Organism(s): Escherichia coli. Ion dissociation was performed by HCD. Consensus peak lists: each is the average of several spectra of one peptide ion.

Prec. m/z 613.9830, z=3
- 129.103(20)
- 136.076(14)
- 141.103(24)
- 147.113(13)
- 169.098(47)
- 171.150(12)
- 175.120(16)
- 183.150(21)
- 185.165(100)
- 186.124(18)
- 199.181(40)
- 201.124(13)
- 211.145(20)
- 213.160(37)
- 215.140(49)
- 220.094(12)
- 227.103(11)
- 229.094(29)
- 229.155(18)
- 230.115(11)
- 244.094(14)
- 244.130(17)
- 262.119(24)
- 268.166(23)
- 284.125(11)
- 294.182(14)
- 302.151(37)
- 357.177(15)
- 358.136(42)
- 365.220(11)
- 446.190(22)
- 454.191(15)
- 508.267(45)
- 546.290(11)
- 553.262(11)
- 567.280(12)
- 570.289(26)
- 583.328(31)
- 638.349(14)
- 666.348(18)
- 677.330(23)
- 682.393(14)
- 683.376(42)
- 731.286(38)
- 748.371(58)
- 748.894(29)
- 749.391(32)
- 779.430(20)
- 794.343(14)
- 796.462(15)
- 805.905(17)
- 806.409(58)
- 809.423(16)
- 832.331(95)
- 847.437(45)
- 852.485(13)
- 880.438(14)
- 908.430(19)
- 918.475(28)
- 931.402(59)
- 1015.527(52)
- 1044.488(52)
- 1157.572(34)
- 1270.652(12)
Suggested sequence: VLNNEIILVTC[Cysteinyl]GSAFK
P(correct): 99%
Also possible: none in contention
Theoretical neutral mass: 1838.9270 Da | Taxon: Escherichia coli
Matched peaks: [(147.113, "y1"), (294.182, "y2"), (365.220, "y3"), (731.286, "y6"), (832.331, "y7"), (931.402, "y8"), (1044.488, "y9"), (1157.572, "y10"), (1270.652, "y11"), (213.160, "b2"), (570.289, "b5"), (683.376, "b6"), (796.462, "b7"), (129.103, "y1-18"), (748.371, "y13-18^2+"), (553.262, "b5-17"), (666.348, "b6-17"), (779.430, "b7-17"), (185.165, "a2"), (357.177, "int NEI"), (358.136, "int NNE")]